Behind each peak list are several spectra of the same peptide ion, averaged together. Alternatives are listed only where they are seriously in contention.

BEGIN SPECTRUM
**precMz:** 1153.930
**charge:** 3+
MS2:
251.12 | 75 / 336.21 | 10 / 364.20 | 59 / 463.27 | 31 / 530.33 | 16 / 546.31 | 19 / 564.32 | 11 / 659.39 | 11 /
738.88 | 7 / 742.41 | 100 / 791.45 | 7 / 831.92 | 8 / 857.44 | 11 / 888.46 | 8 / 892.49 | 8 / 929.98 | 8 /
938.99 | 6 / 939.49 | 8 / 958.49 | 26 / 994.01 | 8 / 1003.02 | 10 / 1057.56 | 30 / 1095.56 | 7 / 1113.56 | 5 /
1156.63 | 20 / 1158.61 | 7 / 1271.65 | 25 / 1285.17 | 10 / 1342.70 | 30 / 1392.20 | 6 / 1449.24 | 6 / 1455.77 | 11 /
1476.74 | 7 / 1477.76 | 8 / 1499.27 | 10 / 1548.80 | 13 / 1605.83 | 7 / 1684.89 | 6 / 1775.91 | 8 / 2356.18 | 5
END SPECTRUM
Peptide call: [Acetyl]-AHIVTLNTPSREDWLTQLADVVTDPDELLR
Est. probability: 0.99
PTMs: acetylation on the N-terminus
Elemental formula: C152H243N41O51
Theoretical neutral mass: 3458.7682 Da
Share of listed intensity explained: 93%
Cleavages seen: 20 of 29
Protein: L-lysine 2,3-aminomutase (epmB, P39280)
Location: 2-31
Protein's organism: Escherichia coli
Stretches of unproven order: A1-H2, P9-D13, P25-D26, E27-R30
Ions assigned:
y4: 530.33
y6: 742.41
y7: 857.44
y8: 958.49
y9: 1057.56
y10: 1156.63
y11: 1271.65
y12: 1342.70
y13: 1455.77
y15: 1684.89
y24++: 1392.20
y26++: 1499.27
y27++: 1548.80
b2: 251.12
b3: 364.20
b4: 463.27
b5: 564.32
b7: 791.45
b8: 892.49
b13: 1476.74
b13++: 738.88
b14++: 831.92
b15: 1775.91
b15++: 888.46
b16++: 938.99
b17++: 1003.02
b5-H2O: 546.31
b6-H2O: 659.39
b16-H2O++: 929.98
b17-H2O++: 994.01
a3: 336.21
b16++ iso1: 939.49
b13 iso1: 1477.76

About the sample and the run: Organism of origin: Escherichia coli. Fragmentation used: HCD.